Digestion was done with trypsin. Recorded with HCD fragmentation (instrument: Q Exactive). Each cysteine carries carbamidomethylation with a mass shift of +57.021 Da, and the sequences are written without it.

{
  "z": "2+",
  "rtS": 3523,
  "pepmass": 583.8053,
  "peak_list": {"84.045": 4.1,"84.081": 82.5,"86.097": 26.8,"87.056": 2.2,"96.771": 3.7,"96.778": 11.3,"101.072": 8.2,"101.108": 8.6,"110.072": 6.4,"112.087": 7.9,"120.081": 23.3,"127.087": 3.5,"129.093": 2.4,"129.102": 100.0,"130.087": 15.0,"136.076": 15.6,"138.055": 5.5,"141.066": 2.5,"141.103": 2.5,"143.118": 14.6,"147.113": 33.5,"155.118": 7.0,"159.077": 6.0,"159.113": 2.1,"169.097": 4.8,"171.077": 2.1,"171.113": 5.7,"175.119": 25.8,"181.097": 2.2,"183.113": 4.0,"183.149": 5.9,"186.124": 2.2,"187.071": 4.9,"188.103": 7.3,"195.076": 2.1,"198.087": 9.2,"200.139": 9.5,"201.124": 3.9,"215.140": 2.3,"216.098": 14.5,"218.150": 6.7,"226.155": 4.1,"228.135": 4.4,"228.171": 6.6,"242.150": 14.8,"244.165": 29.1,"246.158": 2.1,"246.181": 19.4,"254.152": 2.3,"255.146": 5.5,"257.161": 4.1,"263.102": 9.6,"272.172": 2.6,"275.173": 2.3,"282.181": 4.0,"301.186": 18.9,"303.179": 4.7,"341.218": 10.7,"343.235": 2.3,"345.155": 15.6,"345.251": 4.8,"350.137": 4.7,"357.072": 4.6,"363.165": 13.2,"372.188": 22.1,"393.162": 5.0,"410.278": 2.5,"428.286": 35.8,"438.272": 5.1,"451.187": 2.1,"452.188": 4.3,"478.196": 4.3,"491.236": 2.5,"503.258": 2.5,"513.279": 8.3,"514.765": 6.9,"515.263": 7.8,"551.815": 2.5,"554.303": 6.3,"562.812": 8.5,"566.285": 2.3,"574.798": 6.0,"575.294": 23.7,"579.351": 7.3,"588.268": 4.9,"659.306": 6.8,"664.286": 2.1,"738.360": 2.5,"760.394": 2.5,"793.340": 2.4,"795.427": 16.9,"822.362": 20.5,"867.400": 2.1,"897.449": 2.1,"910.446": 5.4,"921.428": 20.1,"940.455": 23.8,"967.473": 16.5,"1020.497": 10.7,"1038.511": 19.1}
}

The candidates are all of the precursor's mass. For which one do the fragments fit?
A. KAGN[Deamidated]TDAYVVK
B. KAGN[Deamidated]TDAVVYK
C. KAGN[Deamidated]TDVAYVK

The answer is A. Ion matches (b and y): 16 for A, 12 for B and 13 for C.

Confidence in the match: 99%
Fragment ions: K-NH3 immonium (84.081), a1 (101.108), y1-H2O (129.102), y1-NH3 (130.087), Y immonium (136.076), y1 (147.113), b2-NH3 (183.113), b2 (200.139), y2-H2O (228.171), y2 (246.181), b3 (257.161), y3 (345.251), DAY internal (350.137), b4 (372.188), precursor-H2O 2+ (574.798), precursor-NH3 2+ (575.294), y5 (579.351), b6 (588.268), b7 (659.306), y7 (795.427), b8 (822.362), y8 (910.446), b9 (921.428), y9 (967.473), b10 (1020.497), y10 (1038.511)